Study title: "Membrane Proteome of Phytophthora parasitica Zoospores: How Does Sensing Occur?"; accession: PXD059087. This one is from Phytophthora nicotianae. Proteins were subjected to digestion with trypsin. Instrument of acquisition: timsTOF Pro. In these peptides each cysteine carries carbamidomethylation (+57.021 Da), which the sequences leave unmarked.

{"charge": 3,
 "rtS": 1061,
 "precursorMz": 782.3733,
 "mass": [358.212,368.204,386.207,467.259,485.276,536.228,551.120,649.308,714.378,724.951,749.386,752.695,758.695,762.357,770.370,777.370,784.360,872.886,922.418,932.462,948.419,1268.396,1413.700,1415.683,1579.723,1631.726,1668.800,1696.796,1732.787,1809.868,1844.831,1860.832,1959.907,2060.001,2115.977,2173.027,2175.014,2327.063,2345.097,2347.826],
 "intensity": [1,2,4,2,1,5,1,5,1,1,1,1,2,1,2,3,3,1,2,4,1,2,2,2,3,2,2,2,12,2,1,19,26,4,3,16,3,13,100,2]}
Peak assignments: 536.228 (y5) | 649.308 (y6) | 932.462 (y9) | 1631.726 (y15) | 1732.787 (y16) | 1860.832 (y17) | 1959.907 (y18) | 2115.977 (y20) | 2173.027 (y21) | 758.695 (y22³⁺) | 386.207 (b5) | 485.276 (b6) | 714.378 (b8) | 1696.796 (b17) | 1809.868 (b18) | 922.418 (y17-NH3²⁺) | 467.259 (b6-H2O) | 1579.723 (b16-H2O) | 1668.800 (a17) | 2345.097 (prec)
Peptide call: ATGGVVQTSVHDM[Oxidation]NPSVLGSCGR (confidence 90%)
Modified residues: oxidation on M13; Chemical formula: C94H157N31O35S2; Monoisotopic mass: 2344.0900 Da; Explained intensity: 81%; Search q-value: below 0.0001; Measured neutral mass: 2344.098 Da; Order taken from the database: G4-V5, S9-N14, P15-V17, G19-R23